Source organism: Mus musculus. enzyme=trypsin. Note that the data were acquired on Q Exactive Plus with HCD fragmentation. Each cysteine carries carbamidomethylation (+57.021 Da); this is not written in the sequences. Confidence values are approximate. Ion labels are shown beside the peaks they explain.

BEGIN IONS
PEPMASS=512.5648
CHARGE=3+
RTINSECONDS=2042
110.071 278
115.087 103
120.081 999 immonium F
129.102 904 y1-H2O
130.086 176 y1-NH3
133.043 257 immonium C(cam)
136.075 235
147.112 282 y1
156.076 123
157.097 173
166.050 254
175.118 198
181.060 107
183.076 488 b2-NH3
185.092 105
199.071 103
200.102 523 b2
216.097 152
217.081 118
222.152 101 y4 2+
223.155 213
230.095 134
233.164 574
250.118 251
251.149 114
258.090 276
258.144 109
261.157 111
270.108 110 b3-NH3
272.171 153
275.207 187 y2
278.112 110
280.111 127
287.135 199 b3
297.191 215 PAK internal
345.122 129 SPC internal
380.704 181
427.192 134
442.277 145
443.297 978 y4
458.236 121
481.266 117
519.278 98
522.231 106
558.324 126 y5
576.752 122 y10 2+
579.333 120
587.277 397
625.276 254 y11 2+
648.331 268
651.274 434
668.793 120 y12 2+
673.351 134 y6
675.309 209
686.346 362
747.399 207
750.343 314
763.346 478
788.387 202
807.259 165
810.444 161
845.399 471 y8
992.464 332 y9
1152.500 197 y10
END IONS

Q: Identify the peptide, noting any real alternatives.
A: AQSPCFGDDDPAKK
Reliability: 0.99
Alternatives: none

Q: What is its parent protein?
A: Secernin-1 (Scrn1, Q9CZC8), residues 320 to 333.

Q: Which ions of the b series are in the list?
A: b2 and b3.

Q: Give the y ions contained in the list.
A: y1, y2, y4, y5, y6, y8, y9, y10, y11 and y12.

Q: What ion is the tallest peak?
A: m/z: 120.081 | Ion: immonium F | Description: the immonium ion of phenylalanine